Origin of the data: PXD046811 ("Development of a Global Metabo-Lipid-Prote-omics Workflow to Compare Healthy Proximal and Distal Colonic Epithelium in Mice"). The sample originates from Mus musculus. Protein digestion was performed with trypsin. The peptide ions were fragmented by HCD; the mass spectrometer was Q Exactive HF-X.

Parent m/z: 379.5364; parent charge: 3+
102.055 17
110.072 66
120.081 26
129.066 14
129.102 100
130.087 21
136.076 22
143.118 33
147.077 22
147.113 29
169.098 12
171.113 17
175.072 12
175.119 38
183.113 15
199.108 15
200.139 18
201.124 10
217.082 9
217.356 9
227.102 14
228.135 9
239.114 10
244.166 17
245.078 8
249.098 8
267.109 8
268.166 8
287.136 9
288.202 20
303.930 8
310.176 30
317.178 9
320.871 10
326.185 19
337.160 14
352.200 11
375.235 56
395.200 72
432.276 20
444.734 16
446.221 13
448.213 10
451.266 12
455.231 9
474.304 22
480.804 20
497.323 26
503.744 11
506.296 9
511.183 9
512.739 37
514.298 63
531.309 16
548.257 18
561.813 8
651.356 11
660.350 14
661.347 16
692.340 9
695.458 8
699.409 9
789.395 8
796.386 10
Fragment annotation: y(1) +K = 147.113 | y(2) +Y = 310.176 | y(6) = 796.386 | b(2) +LN = 228.135 | y(1)-H2O = 129.102 | y(1)-NH3 = 130.087 | y(2)-NH3^2 = 147.077 | y(8)-NH3^2 = 503.744 | a(2) = 200.139 | imm E = 102.055 | imm Y = 136.076
First choice: LNLENKDYK - 0.90
Modifications: none
Molecular formula: C50H81N13O17
Error: +0.0 ppm
Intensity explained: 23%
Cleavages seen: 4 of 8
Precursor neutral mass: 1135.587 Da
Likely also present: AQHPNIVTVR (3+, m/z 378.88): y(1) = 175.119 | b(3) = 337.160 | y(3) = 375.235 | y(4) = 474.304 | b(5) = 548.257 | b(6) = 661.347